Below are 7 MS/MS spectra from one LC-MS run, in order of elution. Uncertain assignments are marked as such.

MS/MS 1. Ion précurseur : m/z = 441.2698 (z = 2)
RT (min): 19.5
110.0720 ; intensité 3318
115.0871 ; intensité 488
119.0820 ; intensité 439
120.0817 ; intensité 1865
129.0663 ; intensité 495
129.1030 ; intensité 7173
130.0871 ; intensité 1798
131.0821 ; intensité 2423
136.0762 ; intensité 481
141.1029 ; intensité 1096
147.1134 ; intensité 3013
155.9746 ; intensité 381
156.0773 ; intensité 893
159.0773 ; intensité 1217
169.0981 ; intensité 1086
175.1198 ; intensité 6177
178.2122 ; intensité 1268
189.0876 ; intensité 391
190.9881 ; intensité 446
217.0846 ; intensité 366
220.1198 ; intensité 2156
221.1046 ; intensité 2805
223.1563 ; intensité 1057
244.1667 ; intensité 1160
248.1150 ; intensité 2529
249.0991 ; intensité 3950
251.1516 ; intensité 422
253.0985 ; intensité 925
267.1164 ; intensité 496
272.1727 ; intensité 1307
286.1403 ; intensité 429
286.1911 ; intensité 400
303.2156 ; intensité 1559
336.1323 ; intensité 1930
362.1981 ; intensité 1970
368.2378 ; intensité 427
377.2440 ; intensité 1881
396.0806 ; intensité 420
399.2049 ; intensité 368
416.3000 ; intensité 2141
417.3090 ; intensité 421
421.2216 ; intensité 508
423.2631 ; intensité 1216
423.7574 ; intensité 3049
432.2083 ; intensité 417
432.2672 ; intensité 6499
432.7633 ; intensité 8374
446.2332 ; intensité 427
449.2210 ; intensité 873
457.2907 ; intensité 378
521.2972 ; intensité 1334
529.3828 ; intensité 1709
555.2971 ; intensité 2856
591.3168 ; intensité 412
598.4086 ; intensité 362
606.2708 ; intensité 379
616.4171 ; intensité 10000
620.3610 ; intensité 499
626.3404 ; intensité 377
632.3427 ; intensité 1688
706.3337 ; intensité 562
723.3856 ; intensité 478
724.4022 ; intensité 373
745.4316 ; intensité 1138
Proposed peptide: QHSLLKR 98%
Elemental formula: C38H68N14O10
Species: Mus musculus
Observed mass: 880.525 Da
Fragment matches:
110.0720  H immonium
175.1198  y1
248.1150  b2-H2O
249.0991  b2-NH3
286.1911  y2-NH3
303.2156  y2
336.1323  b3-NH3
368.2378  y6-H2O^2+
377.2440  y6^2+
416.3000  y3
432.2672  precursor-H2O^2+
449.2210  b4-NH3
529.3828  y4
598.4086  y5-H2O
616.4171  y5

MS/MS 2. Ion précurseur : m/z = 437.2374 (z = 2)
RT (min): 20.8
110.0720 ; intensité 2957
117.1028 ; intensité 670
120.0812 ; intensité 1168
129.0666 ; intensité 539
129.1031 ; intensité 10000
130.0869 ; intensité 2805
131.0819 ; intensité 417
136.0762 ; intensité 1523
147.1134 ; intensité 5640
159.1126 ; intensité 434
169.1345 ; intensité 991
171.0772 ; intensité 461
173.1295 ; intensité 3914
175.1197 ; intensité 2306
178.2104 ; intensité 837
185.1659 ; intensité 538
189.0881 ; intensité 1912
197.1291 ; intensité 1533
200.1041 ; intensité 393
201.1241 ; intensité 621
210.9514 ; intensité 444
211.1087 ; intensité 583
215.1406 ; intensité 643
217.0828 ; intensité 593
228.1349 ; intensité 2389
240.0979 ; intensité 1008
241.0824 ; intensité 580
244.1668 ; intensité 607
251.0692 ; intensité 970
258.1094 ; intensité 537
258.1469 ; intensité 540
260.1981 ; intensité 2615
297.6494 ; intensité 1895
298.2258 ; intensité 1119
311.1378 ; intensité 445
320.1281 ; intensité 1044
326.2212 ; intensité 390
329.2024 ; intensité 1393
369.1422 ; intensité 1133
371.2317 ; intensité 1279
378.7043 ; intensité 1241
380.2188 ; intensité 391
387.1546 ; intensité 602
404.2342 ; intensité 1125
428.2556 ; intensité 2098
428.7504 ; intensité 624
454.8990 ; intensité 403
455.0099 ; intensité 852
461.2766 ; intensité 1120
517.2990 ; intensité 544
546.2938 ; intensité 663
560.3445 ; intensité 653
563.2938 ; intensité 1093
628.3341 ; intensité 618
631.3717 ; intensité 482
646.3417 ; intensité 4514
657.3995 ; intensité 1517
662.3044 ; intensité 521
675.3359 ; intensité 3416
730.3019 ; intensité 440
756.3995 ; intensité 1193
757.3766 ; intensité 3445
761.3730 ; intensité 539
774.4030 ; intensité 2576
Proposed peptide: VQEQELK 85% or another sequence or form 15%
Elemental formula: C37H64N10O14
Species: Mus musculus
Observed mass: 872.460 Da
Fragment matches:
129.1031  y1-H2O
130.0869  y1-NH3
147.1134  y1
211.1087  b2-NH3
228.1349  b2
260.1981  y2
369.1422  EQE-H2O internal
371.2317  y3-H2O
387.1546  EQE internal
517.2990  y4
628.3341  y5-H2O
646.3417  y5
757.3766  y6-NH3
774.4030  y6

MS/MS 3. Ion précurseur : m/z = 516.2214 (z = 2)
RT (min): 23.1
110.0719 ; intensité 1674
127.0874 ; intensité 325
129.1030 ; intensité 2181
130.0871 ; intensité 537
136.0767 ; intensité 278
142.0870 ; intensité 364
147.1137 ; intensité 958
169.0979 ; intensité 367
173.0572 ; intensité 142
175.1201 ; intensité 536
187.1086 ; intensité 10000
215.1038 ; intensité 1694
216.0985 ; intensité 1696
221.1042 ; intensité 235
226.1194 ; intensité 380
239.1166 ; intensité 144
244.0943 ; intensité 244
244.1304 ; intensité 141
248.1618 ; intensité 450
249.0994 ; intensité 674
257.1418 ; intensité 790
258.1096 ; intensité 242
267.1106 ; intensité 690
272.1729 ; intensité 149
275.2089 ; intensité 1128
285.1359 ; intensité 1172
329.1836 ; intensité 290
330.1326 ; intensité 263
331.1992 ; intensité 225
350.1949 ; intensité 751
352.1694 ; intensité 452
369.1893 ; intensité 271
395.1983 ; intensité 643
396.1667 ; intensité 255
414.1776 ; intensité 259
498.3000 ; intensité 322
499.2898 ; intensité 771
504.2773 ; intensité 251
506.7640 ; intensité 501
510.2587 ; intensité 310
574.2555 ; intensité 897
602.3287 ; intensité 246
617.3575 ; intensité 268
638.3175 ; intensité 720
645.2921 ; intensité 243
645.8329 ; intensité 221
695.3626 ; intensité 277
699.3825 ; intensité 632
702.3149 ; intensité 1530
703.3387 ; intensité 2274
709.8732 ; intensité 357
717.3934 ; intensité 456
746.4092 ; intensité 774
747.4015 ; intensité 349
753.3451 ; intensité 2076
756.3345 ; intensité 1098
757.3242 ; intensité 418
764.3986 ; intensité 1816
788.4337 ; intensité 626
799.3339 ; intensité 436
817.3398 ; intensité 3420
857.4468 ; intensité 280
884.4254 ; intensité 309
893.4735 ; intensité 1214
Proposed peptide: no reliable match
Observed mass: 1030.428 Da

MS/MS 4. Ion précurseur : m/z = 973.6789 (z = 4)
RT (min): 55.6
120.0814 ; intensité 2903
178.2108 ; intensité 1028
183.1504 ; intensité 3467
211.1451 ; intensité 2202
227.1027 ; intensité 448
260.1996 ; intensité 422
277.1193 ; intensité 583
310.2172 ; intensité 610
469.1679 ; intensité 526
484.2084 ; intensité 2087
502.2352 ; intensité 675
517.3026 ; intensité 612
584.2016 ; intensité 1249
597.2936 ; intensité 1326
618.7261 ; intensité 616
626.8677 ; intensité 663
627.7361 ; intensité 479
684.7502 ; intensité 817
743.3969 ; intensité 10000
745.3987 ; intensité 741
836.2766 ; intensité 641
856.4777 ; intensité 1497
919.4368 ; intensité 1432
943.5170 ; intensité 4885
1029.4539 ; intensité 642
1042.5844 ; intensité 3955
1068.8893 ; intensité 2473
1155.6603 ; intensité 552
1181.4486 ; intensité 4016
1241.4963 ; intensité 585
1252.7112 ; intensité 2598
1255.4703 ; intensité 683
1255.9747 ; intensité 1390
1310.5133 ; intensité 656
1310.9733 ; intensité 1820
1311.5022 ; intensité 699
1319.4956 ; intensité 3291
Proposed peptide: no reliable match
Observed mass: 3890.686 Da

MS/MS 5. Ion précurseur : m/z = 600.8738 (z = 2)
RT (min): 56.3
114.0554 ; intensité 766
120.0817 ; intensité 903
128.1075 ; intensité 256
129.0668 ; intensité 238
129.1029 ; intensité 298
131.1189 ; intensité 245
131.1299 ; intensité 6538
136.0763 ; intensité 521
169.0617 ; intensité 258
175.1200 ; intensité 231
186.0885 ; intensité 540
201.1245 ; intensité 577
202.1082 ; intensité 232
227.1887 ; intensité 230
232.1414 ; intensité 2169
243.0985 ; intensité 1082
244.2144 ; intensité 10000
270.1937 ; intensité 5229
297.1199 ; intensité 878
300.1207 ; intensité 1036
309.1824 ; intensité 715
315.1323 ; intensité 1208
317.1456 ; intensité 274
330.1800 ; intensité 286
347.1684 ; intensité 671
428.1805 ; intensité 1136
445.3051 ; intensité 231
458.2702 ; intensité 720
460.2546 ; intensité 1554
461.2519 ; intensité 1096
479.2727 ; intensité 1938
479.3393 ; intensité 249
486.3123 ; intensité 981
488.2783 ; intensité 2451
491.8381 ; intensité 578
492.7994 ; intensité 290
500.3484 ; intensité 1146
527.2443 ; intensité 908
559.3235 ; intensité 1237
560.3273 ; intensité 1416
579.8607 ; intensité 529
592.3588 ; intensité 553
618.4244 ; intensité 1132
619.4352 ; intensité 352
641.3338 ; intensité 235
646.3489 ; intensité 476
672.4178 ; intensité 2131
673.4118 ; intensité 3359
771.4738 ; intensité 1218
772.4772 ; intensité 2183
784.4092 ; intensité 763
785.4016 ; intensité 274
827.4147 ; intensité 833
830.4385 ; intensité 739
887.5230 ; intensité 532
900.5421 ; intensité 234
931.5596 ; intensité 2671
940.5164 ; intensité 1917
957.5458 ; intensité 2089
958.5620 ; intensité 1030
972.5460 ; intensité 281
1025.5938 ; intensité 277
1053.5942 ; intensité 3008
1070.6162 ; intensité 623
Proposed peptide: unassigned
Observed mass: 1199.733 Da

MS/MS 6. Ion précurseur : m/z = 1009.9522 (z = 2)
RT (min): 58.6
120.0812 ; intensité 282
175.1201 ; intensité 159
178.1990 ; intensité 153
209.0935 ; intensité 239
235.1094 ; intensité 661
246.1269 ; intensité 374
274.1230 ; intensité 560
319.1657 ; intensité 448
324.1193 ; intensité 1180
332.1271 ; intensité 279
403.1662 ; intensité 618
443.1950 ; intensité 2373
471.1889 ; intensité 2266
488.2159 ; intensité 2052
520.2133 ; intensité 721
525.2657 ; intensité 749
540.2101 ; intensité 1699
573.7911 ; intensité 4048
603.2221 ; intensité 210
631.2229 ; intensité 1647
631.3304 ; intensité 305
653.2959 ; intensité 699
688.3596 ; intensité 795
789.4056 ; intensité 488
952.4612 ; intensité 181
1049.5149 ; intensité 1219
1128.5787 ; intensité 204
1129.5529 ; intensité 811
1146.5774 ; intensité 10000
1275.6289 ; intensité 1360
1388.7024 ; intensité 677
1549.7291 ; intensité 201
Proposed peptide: no confident match
Observed mass: 2017.890 Da

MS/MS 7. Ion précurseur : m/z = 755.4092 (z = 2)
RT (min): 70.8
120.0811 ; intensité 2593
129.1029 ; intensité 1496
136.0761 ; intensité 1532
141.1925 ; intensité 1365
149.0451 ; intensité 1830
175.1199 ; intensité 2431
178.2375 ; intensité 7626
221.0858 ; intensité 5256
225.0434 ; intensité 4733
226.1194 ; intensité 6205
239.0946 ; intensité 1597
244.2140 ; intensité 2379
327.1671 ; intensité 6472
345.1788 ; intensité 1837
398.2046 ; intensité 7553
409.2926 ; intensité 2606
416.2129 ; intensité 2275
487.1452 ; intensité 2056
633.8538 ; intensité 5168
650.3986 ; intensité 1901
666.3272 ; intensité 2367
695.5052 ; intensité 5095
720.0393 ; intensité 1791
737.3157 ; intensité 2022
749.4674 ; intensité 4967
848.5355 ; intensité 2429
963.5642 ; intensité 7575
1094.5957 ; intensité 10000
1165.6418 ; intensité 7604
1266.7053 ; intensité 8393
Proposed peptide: none found
Observed mass: 1508.804 Da

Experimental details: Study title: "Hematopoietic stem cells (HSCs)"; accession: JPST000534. Organism of origin: Mus musculus. Sample details: material: hematopoietic stem cells. Digestion was done with trypsin. Which instrument? Orbitrap Fusion Lumos.